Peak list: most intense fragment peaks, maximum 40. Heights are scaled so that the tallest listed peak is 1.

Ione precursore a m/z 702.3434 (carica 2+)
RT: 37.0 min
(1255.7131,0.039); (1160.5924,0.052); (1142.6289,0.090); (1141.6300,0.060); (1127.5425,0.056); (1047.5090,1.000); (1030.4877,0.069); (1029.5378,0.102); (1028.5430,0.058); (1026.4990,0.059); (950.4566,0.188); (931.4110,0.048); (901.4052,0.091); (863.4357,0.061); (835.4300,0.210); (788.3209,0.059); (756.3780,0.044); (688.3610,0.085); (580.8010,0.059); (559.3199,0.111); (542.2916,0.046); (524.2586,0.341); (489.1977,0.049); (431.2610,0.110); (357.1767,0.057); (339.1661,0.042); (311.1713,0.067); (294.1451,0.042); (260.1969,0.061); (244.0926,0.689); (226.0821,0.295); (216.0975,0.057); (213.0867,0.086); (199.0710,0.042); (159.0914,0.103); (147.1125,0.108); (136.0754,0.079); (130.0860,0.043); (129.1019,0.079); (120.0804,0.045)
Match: ENLPDFEQGNIK
Estimated probability: 99%
Mods: none; Monoisotopic mass: 1402.6729 Da; Precursor error: -0.4 ppm; Bonds covered: 9 of 11; Order not shown by the fragments: E1-N2, G9-N10
Annotation: y1 = 147.1125, y2 = 260.1969, y4 = 431.2610, y5 = 559.3199, y6 = 688.3610, y7 = 835.4300, y8 = 950.4566, y9 = 1047.5090, y9²⁺ = 524.2586, y10 = 1160.5924, y10²⁺ = 580.8010, b2 = 244.0926, b3 = 357.1767, y1-H2O = 129.1019, y1-NH3 = 130.0860, y5-NH3 = 542.2916, y9-NH3 = 1030.4877, b2-H2O = 226.0821, b3-H2O = 339.1661, a2 = 216.0975, int(PD) = 213.0867, int(PDFE) = 489.1977, imm F = 120.0804

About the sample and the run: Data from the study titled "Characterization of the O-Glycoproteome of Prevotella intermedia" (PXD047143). Taxon: Prevotella intermedia ATCC 25611 = DSM 20706. Conditions of this sample: strain: ATCC 25611. Digest: trypsin. Acquired on Orbitrap Fusion Lumos.